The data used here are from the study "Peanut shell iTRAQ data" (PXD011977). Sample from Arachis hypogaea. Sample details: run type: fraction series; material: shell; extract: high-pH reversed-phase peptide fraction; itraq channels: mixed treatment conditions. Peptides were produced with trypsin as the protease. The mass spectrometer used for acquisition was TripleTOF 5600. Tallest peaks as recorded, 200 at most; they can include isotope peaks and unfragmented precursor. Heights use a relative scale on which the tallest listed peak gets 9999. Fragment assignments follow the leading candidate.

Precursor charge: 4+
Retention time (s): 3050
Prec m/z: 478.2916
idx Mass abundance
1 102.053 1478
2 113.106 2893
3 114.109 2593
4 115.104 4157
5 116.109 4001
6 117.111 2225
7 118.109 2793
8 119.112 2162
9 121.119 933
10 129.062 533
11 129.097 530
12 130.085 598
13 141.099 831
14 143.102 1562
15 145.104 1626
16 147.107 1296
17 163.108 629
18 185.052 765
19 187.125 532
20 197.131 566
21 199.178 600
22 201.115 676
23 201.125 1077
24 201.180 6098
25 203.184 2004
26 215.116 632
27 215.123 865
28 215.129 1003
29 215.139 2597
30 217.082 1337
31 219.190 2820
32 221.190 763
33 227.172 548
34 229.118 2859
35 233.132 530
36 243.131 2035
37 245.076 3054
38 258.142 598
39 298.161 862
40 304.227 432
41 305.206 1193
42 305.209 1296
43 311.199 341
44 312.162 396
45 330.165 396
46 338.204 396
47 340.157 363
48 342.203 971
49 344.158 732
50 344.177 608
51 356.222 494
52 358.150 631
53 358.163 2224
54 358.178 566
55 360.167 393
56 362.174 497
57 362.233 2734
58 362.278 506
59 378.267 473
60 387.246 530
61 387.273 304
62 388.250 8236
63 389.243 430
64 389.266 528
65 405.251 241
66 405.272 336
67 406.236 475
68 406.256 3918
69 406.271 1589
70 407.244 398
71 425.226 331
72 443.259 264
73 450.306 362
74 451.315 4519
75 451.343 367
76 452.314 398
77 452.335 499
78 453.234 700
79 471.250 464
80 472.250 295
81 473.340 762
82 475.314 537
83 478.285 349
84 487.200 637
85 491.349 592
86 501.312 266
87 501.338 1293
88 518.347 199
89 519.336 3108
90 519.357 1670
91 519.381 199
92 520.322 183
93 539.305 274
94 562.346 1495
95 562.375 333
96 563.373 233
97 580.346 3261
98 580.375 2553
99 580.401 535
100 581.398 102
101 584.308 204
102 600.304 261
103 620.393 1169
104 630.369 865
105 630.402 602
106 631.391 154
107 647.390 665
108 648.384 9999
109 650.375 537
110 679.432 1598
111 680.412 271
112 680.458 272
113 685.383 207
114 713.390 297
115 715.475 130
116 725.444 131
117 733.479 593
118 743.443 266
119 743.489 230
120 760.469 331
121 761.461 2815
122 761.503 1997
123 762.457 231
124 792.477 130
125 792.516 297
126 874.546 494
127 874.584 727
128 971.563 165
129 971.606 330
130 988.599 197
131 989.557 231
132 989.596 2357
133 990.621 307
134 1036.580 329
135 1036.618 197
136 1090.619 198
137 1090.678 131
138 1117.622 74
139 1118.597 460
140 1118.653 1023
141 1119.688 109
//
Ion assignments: 451.315 is y1 | 580.346 is y2 | 679.432 is y3 | 792.516 is y4 | 1036.580 is y6 | 406.256 is b1 | 519.336 is b2 | 648.384 is b3 | 761.461 is b4 | 874.546 is b5 | 989.596 is b6 | 1118.597 is b7 | 562.346 is y2-H2O | 388.250 is y4-NH3^2+ | 501.338 is b2-H2O | 630.369 is b3-H2O | 743.443 is b4-H2O | 971.563 is b6-H2O | 378.267 is a1 | 491.349 is a2 | 620.393 is a3 | 1090.619 is a7 | 478.285 is p^4+ | 102.053 is E immonium | 305.209 is tag ion | 113.106 is reporter | 114.109 is reporter | 115.104 is reporter | 116.109 is reporter | 117.111 is reporter | 118.109 is reporter | 119.112 is reporter | 121.119 is reporter | 452.314 is y1 iso1
Ranking:
#1 [iTRAQ8plex]-TIEILDELVEK[iTRAQ8plex] (prob. 0.99)
Modifications: an iTRAQ 8-plex tag on the N-terminus and an iTRAQ 8-plex tag on K11; Precursor mass error: +7.3 ppm; Explained intensity: 47%; Backbone bonds with an ion: 10 of 10; Protein match: CCT-theta (Ahy_A10g046958, A0A445B155); Residues the ladder does not order: none